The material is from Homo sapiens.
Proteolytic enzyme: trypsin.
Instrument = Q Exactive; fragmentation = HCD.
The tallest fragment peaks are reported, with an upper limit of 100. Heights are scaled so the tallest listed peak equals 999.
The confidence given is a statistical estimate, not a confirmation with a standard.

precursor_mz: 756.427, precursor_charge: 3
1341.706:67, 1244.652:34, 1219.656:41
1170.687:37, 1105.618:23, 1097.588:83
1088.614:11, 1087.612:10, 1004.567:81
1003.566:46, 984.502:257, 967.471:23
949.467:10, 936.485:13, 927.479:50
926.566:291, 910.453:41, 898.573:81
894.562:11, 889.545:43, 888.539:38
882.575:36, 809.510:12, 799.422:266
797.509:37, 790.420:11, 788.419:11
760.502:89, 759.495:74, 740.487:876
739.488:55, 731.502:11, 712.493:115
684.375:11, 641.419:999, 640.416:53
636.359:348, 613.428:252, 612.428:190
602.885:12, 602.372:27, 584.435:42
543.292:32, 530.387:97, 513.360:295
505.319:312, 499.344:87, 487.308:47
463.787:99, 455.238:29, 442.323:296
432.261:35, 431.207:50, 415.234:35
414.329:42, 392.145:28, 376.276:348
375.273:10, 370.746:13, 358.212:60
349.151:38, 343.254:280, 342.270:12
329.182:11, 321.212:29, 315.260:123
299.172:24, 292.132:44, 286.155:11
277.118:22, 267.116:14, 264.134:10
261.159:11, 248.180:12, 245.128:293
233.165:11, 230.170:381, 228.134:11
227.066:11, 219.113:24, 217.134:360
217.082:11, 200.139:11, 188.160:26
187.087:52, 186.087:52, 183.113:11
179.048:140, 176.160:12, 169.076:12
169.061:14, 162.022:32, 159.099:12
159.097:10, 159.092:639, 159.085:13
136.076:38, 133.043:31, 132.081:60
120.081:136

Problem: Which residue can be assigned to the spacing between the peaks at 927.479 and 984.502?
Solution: For a gap of 57.023, the match is glycine (G), with residue mass 57.021.

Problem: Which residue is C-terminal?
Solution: K, that is, lysine.

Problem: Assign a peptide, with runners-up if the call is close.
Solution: [TMT6plex]-IVAQVWPFLGQYMEK[TMT6plex]
Certainty: 0.99

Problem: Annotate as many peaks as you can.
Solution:
120.081  imm(F)
136.076  imm(Y)
159.092  imm(W)
186.087  internal GQ
200.139  internal QV-CO
217.134  internal PF-CO
228.134  internal QV
230.170  intact tag
233.165  internal FL-CO
245.128  internal PF
261.159  internal FL
264.134  internal QY-CO
286.155  internal VW
292.132  internal QY
299.172  internal VAQ
315.260  a1
343.254  b1
349.151  internal GQY
358.212  internal PFL
376.276  y1
414.329  a2
415.234  internal PFLG
431.207  internal WPF
442.323  b2
455.238  y5-H2O++
487.308  y2-H2O
505.319  y2
513.360  b3
543.292  internal PFLGQ
636.359  y3
641.419  b4
712.493  a5
740.487  b5
799.422  y4
898.573  a6
910.453  y5-NH3
926.566  b6
927.479  y5
967.471  y6-NH3
984.502  y6
1097.588  y7
1170.687  b8
1244.652  y8
1341.706  y9

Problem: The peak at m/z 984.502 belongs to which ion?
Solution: Ion y6 is the peak at m/z 984.502: the last 6 residues (GQYMEK), charge 1+.

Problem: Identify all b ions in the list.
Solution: b1, b2, b3, b4, b5, b6 and b8.